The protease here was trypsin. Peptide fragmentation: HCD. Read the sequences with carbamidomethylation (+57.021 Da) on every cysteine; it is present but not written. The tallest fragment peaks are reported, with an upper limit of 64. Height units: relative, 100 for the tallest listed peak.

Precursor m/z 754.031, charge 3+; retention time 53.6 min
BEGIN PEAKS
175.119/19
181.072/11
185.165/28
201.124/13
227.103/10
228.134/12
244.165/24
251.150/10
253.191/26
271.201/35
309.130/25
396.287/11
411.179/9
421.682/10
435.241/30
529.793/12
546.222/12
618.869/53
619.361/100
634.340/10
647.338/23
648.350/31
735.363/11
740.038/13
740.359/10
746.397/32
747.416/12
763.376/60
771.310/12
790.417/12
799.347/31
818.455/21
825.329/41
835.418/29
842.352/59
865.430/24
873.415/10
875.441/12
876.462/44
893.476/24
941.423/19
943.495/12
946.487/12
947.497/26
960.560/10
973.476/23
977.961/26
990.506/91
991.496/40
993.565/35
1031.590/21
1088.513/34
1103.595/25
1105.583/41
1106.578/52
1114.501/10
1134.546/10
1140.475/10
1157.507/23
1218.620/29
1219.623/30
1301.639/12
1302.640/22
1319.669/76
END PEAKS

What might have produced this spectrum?
(+43.01)-HQFNSNAVTDINLDNVCKK (99%)

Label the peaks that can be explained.
435.241 y3 | 648.350 y5 | 763.376 y6 | 876.462 y7 | 990.506 y8 | 1103.595 y9 | 1218.620 y10 | 1319.669 y11 | 181.072 b1 | 309.130 b2 | 771.310 b6 | 842.352 b7 | 421.682 b7²⁺ | 941.423 b8 | 1157.507 b10 | 973.476 y8-NH3 | 1301.639 y11-H2O | 1302.640 y11-NH3 | 825.329 b7-NH3 | 1140.475 b10-NH3 | 740.359 b13-H2O²⁺ | 1219.623 y10+i